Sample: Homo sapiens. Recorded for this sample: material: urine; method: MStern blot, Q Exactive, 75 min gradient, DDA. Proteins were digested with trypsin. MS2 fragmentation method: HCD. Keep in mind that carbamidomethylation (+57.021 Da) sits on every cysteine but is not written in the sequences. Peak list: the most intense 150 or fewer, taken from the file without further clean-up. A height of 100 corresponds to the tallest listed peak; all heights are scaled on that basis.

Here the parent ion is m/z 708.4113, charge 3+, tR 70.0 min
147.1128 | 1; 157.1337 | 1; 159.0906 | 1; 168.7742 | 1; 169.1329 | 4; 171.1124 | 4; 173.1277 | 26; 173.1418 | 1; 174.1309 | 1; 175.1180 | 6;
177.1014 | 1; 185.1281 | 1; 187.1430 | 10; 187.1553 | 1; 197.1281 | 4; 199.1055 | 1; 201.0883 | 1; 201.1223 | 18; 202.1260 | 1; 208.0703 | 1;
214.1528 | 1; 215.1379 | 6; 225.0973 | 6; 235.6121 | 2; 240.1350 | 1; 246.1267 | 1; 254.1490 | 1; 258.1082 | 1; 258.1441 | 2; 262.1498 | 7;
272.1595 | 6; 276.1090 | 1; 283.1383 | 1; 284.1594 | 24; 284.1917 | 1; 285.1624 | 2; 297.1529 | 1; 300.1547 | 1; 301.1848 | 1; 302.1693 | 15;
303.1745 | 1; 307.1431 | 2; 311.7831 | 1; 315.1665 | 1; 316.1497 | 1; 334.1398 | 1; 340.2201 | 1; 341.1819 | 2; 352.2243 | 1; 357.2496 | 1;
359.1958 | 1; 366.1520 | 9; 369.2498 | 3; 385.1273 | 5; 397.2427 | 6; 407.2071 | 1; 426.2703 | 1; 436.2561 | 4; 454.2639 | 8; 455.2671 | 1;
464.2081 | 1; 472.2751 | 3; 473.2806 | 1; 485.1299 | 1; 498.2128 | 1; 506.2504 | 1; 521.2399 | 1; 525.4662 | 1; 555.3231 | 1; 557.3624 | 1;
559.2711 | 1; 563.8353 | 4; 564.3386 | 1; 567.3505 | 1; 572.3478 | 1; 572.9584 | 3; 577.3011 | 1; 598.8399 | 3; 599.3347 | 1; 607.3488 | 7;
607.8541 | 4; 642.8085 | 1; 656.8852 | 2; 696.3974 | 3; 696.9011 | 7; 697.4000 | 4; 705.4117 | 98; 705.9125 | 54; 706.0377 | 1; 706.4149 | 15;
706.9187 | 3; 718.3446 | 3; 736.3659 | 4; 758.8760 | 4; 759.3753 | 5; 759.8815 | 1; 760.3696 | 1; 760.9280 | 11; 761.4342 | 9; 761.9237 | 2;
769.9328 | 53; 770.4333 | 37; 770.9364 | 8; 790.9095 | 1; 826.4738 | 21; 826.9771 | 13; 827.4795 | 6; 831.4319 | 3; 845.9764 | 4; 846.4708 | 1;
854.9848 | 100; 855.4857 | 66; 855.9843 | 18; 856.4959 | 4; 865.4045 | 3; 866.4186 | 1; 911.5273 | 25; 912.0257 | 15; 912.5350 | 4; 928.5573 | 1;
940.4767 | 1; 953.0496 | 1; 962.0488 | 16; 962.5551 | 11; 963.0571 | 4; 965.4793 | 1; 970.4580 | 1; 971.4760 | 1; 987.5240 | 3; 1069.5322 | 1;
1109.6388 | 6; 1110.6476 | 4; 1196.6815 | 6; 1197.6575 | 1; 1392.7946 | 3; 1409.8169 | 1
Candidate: SLTLGIEPVSPTSLRVGLQR
How sure: high, 99%
Modifications: none; Calculated monoisotopic mass: 2122.2110 Da; Error: +0.5 ppm; Protein's organism: Homo sapiens; Precursor neutral mass: 2122.212 Da; Residues the ladder does not order: S1-L2, P11-T12, S13-R15, V16-Q19
Annotated peaks:
| m/z | ion |
|---|---|
| 854.9848 | y16++ |
| 705.4117 | y13++ |
| 855.4857 | y16++ iso1 |
| 705.9125 | y13++ iso1 |
| 769.9328 | y14++ |
| 770.4333 | y14++ iso1 |
| 173.1277 | a2 |
| 911.5273 | y17++ |
| 284.1594 | b3-H2O |
| 826.4738 | y15++ |
| 201.1223 | b2 |
| 855.9843 | y16++ iso2 |
| 962.0488 | y18++ |
| 302.1693 | b3 |
| 912.0257 | y17++ iso1 |
| 706.4149 | y13++ iso2 |
| 826.9771 | y15++ iso1 |
| 760.9280 | y14-H2O++ |
| 962.5551 | y18++ iso1 |
| 187.1430 | int LT-CO |
| 761.4342 | y14-H2O++ iso1 |
| 770.9364 | y14++ iso2 |
| 454.2639 | b5-H2O |
| 607.3488 | y11++ |
| 696.9011 | y13-NH3++ |
| 397.2427 | b4-H2O |
| 1109.6388 | y10-NH3 |
| 175.1180 | y1 |
| 215.1379 | int LT |
| 827.4795 | y15++ iso2 |
| 272.1595 | int TLG |
| 912.5350 | y17++ iso2 |
| 563.8353 | y10++ |
| 169.1329 | int PV-CO |
| 171.1124 | int LG |
| 607.8541 | y11++ iso1 |
| 197.1281 | int PV |
| 697.4000 | y13-NH3++ iso1 |
| 1110.6476 | y10-NH3 iso1 |
| 963.0571 | y18++ iso2 |
| 472.2751 | b5 |
| 1392.7946 | y13-NH3 |
| 706.9187 | y13++ iso3 |
| 598.8399 | y11-NH3++ |
| 656.8852 | y12++ |
| 285.1624 | b3-H2O iso1 |
| 555.3231 | y5-NH3 |
| 473.2806 | b5 iso1 |
| 567.3505 | b6-H2O |
| 564.3386 | y10++ iso1 |
| 953.0496 | y18-H2O++ |
| 1409.8169 | y13 |
| 928.5573 | y8 |
| 303.1745 | b3 iso1 |
| 300.1547 | int GIE |
| 202.1260 | b2 iso1 |
| 572.3478 | y5 |
| 174.1309 | a2 iso1 |
| 455.2671 | y4-H2O |
| 254.1490 | int TLG-H2O |
| 199.1055 | int PT |